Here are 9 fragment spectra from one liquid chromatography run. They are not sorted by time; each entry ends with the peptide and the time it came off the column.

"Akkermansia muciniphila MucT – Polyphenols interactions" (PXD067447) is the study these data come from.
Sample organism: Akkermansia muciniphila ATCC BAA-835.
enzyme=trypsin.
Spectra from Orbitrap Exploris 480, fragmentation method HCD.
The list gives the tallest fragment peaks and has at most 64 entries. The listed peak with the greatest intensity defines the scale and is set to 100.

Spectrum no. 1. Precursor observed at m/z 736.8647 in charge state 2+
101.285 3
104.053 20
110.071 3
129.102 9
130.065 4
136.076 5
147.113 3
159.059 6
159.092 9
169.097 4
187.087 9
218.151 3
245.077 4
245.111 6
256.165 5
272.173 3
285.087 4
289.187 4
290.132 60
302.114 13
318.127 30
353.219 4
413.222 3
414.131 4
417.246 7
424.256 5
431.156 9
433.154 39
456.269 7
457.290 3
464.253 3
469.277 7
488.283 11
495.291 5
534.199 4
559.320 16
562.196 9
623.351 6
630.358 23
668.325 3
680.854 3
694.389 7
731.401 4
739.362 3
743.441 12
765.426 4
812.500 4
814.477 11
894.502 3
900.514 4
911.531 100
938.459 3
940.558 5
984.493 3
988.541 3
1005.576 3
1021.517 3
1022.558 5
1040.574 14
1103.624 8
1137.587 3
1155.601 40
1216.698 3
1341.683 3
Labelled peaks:
* 911.53 = y10
* 290.13 = a2
* 1155.60 = y12
* 433.15 = b3
* 318.13 = b2
* 630.36 = y7
* 104.05 = imm(M)
* 559.32 = y6
* 1040.57 = y11
* 302.11 = WD internal
* 743.44 = y8
* 488.28 = y5
* 814.48 = y9
* 431.16 = WDE internal
* 159.09 = imm(W)
* 129.10 = y1-H2O
* 562.20 = b4
* 456.27 = y10++
* 417.25 = y4
* 495.29 = PALAAA internal
* 1022.56 = y11-H2O
* 424.26 = PALAA internal
* 245.08 = DE internal
* 289.19 = y3
* 534.20 = a4
* 353.22 = PALA internal
* 169.10 = PA internal
* 894.50 = y10-NH3
* 1341.68 = y13
* 218.15 = y2
* 1137.59 = y12-H2O
* 147.11 = y1
Rank 1: MWDEPALAAAQAAK
ID confidence: very high, 99%
Close rivals: nothing close
Another precursor seems to contribute: AAILYQEILGKPR (2+), giving b3 256.17, y2 272.17, y4 457.29, y7 812.50, y8 940.56, y9 1103.62, y10 1216.70
RT: 30.3 min

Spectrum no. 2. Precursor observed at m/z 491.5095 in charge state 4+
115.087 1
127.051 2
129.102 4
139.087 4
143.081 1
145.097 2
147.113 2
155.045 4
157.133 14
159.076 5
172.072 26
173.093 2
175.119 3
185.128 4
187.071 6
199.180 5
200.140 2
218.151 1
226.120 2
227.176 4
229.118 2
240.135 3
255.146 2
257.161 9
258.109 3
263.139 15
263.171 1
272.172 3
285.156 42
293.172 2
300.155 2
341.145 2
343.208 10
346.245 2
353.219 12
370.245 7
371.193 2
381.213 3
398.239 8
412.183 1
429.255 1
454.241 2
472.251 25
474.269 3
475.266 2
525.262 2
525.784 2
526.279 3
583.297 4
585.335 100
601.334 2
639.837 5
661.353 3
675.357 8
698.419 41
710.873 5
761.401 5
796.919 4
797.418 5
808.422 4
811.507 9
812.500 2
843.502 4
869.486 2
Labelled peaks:
* 157.13 = a2
* 675.36 = y12++
* 761.40 = y14++
* 710.87 = y13++
* 797.42 = y15++ isotope
* 639.84 = y11++
* 796.92 = y15++
* 583.30 = y10++
* 808.42 = y7
* 185.13 = b2
* 129.10 = y1-H2O
* 661.35 = y6
* 525.78 = y9++
* 300.16 = b3
* 200.14 = y2-H2O
* 346.25 = y3
* 147.11 = y1
* 371.19 = b4
* 525.26 = b6-H2O
* 218.15 = y2
Rank 1: ALDAATAALDNKFAEDKAK
ID confidence: very high, 99%
Close rivals: nothing close
Another precursor seems to contribute: GNLIIEAPR (2+), giving b2 172.07, y1 175.12, y2 272.17, b3 285.16, y3 343.21, b4 398.24, y4 472.25, y5 585.34, y6 698.42, y7 811.51
RT: 23.7 min

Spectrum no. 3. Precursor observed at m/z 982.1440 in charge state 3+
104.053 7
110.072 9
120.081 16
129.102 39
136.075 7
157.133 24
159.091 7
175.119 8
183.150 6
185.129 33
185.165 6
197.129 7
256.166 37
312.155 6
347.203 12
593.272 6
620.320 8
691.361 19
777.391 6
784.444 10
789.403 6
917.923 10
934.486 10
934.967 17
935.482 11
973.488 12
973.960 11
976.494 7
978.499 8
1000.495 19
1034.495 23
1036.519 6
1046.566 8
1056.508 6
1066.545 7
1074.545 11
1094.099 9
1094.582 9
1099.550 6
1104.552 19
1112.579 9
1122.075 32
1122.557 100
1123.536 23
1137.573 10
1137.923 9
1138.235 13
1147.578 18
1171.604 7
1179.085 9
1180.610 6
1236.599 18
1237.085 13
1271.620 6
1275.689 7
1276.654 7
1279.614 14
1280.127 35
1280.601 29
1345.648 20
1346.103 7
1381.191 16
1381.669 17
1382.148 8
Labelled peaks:
* 256.17 = b3
* 1280.13 = y23++ isotope
* 185.13 = b2
* 157.13 = a2
* 1034.50 = y10
* 1147.58 = y11
* 120.08 = imm(F)
* 1279.61 = y23++
* 347.20 = y3
* 1179.09 = y21++
* 175.12 = y1
* 136.08 = imm(Y)
* 104.05 = imm(M)
* 593.27 = y5
* 777.39 = y7
Rank 1: ALAMSNNPFMYQMGLKLGAEALMDTAR
ID confidence: very high, 99%
Close rivals: nothing close
RT: 51.8 min

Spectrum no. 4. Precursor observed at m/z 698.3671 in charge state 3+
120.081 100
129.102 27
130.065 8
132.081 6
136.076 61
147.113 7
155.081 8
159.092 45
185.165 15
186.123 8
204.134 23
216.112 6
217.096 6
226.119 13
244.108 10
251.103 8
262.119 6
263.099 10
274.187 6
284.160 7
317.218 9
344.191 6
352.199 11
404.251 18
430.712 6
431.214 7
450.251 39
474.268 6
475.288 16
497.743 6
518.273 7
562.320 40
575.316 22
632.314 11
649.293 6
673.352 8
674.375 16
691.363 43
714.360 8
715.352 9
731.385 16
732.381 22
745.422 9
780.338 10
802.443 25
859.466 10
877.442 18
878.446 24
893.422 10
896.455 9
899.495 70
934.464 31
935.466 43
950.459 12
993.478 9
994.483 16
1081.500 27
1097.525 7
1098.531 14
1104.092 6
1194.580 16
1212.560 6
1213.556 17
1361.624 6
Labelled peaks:
* 899.50 = y9
* 450.25 = y9++
* 1081.50 = b10
* 802.44 = y8
* 575.32 = y5
* 1194.58 = b11
* 226.12 = PGA internal
* 950.46 = b9
* 745.42 = y7
* 896.46 = y17++
* 284.16 = b3-H2O
* 649.29 = PDAHID internal
* 274.19 = y2
* 474.27 = y4
Rank 1: TSLPDAHIDMIPGAVTAEVR
ID confidence: high, 90%
Close rivals: nothing close
Another precursor seems to contribute: FNKQNVFDYGWESASLGK (3+), giving y1 147.11, y2 204.13, b2 262.12, y3 317.22, y4 404.25, y5 475.29, b4 518.27, y6 562.32, b5 632.31, y7 691.36, b6 731.39, y8 877.44, y9 934.46, b8 993.48, y10 1097.53, y11 1212.56
RT: 32.9 min

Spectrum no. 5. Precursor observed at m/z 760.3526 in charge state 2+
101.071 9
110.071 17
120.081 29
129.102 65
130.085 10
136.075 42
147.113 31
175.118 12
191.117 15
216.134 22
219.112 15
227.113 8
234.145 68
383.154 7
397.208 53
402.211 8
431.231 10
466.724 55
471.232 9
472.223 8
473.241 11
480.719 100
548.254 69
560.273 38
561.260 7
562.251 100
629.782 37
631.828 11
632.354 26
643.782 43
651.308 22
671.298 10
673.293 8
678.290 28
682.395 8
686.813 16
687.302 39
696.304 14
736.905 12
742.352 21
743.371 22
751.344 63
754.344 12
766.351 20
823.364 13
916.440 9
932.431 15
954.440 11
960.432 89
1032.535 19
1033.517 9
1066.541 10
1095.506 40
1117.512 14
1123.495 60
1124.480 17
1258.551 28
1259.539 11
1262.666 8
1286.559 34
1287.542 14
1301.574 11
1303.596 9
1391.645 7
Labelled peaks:
* 562.25 = b9++
* 480.72 = b8++
* 960.43 = b8
* 234.15 = y2
* 129.10 = y1-H2O
* 751.34 = prec-H2O++
* 1123.50 = b9
* 397.21 = y3
* 643.78 = b10++
* 136.08 = imm(Y)
* 1095.51 = a9
* 687.30 = b11++
* 560.27 = y4
* 1286.56 = b10
* 147.11 = y1
* 120.08 = imm(F)
* 678.29 = b11-H2O++
* 216.13 = y2-H2O
* 766.35 = b6
* 110.07 = imm(H)
* 686.81 = y11++
* 219.11 = b2
* 932.43 = a8
* 191.12 = a2
* 130.09 = y1-NH3
Rank 1: FAFERDGHYYSK
ID confidence: very high, 99%
Close rivals: nothing close
RT: 18.0 min

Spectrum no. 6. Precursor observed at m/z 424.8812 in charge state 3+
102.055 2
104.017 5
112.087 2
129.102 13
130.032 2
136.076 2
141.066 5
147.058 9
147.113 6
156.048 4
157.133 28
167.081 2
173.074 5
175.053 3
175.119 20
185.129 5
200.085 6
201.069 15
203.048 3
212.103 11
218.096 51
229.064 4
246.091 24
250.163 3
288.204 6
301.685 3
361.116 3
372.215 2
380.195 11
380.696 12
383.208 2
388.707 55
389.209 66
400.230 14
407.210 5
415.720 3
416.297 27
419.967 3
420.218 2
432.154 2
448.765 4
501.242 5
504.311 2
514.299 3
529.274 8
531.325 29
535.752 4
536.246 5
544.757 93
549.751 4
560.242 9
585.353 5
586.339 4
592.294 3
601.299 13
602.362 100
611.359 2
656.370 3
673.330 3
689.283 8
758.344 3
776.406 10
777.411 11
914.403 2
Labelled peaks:
* 544.76 = y9++
* 157.13 = a2
* 175.12 = y1
* 400.23 = y3
* 601.30 = y10++
* 529.27 = y4
* 501.24 = y8++
* 536.25 = y9-NH3++
* 185.13 = b2
* 535.75 = y9-H2O++
* 758.34 = y6
* 592.29 = y10-H2O++
* 383.21 = y3-NH3
* 112.09 = imm(R-NH3)
* 102.06 = imm(E)
Rank 1: ALSSRNDEPQR
ID confidence: very high, 99%
Close rivals: nothing close
RT: 7.5 min

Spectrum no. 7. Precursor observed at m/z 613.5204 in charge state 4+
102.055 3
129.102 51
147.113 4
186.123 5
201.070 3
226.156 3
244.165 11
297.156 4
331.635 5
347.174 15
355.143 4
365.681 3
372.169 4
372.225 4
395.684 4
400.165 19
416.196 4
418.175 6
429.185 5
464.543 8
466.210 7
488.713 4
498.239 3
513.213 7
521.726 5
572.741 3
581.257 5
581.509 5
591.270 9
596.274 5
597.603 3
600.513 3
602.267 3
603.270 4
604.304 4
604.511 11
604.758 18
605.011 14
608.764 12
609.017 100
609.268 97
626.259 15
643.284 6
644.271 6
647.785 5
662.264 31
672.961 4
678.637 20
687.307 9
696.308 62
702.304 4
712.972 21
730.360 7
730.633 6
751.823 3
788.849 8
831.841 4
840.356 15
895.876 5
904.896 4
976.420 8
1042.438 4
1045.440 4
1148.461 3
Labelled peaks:
* 609.02 = prec-H2O++++
* 609.27 = prec-NH3++++
* 696.31 = y13++
* 129.10 = y1-H2O
* 662.26 = y6
* 712.97 = y20+++
* 678.64 = y19+++
* 400.17 = b4-H2O
* 347.17 = y3
* 626.26 = b6-H2O
* 840.36 = y16++
* 244.17 = y2
* 687.31 = y13-H2O++
* 464.54 = y13+++
* 976.42 = y9
* 788.85 = y15++
* 643.28 = PEKCGQ internal
* 418.18 = b4
* 644.27 = b6
* 581.26 = y22++++
* 429.19 = b8-H2O++
* 596.27 = y11++
* 521.73 = b10-H2O++
* 647.79 = y12++
* 186.12 = GK internal
* 331.64 = y6++
* 581.51 = y22++++ isotope
* 1042.44 = b10-H2O
* 297.16 = b3-H2O
* 147.11 = y1
* 488.71 = y9++
* 416.20 = PCSK internal
* 395.68 = y7++
* 603.27 = y17+++
* 831.84 = y16-NH3++
* 702.30 = b20+++
* 102.06 = a1
* 201.07 = CP internal
* 751.82 = y14-NH3++
* 226.16 = y2-H2O
Rank 1: EGKCPEKCGQPCSKGEKPCDCPK
ID confidence: very high, 99%
Close rivals: nothing close
RT: 8.1 min

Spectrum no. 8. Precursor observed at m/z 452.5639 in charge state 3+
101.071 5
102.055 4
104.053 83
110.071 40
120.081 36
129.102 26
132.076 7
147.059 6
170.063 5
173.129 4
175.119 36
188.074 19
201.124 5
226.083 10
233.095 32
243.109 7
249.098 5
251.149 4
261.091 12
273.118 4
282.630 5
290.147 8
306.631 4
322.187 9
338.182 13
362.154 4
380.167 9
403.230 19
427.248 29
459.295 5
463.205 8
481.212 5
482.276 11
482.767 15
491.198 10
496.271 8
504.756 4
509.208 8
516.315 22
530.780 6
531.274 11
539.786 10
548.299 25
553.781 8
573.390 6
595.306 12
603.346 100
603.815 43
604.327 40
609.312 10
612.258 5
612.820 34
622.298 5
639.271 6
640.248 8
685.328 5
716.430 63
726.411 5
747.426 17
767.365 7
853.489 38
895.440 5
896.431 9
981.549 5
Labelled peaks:
* 603.35 = y5
* 104.05 = imm(M)
* 716.43 = y6
* 603.82 = y10-H2O++
* 110.07 = imm(H)
* 853.49 = y7
* 175.12 = y1
* 612.82 = y10++
* 233.10 = a2
* 427.25 = y7++
* 548.30 = y9++
* 516.32 = y4
* 403.23 = y3
* 482.77 = y8-NH3++
* 338.18 = HLS internal
* 261.09 = b2
* 482.28 = y8-H2O++
* 539.79 = y9-NH3++
* 380.17 = NQH internal
* 640.25 = b5
* 290.15 = y2
* 509.21 = ENQH internal
* 243.11 = NQ internal
* 101.07 = imm(Q)
* 612.26 = a5
* 201.12 = LS internal
* 981.55 = y8
* 251.15 = HL internal
* 173.13 = LS-CO internal
* 102.06 = imm(E)
* 273.12 = y2-NH3
Rank 1: MENQHLSLLDR
ID confidence: very high, 99%
Close rivals: nothing close
RT: 22.0 min

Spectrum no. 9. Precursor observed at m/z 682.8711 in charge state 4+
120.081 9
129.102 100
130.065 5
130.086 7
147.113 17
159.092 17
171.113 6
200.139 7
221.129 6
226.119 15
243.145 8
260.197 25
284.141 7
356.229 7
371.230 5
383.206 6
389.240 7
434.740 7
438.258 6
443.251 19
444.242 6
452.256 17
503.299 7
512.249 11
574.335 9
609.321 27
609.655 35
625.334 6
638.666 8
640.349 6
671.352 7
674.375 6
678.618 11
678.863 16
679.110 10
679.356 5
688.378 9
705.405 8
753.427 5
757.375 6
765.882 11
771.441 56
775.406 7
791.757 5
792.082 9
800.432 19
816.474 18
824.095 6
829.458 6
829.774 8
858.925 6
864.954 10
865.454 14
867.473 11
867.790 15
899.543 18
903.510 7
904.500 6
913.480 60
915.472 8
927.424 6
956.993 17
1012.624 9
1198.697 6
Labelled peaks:
* 129.10 = y1-H2O
* 913.48 = y15++
* 771.44 = y6
* 609.66 = y15+++ isotope
* 609.32 = y15+++
* 260.20 = y2
* 443.25 = b8-H2O++
* 800.43 = y13++
* 899.54 = y7
* 816.47 = b7
* 956.99 = y16++
* 452.26 = b8++
* 147.11 = y1
* 159.09 = imm(W)
* 678.86 = prec-NH3++++ isotope
* 226.12 = b2-NH3
* 865.45 = y14++ isotope
* 512.25 = PWVE internal
* 765.88 = b14++
* 678.62 = prec-NH3++++
* 679.11 = prec-NH3++++ 2nd isotope
* 864.95 = y14++
* 1012.62 = y8
* 688.38 = b6
* 574.34 = b5
* 120.08 = imm(F)
* 243.15 = b2
* 915.47 = b16++
* 503.30 = b4
* 903.51 = b8
* 284.14 = PW internal
* 389.24 = y3
* 130.09 = y1-NH3
* 356.23 = b3
* 671.35 = b6-NH3
* 1198.70 = y9
* 383.21 = PWV internal
* 625.33 = PWVEL internal
* 858.93 = b15++
* 757.38 = b14-NH3++
* 679.36 = prec-NH3++++ 3rd isotope
* 371.23 = y3-H2O
* 791.76 = y20+++
* 753.43 = y6-H2O
Rank 1: KNLFANKSPEGSEQWLKPWVELK
ID confidence: very high, 99%
Close rivals: nothing close
RT: 33.4 min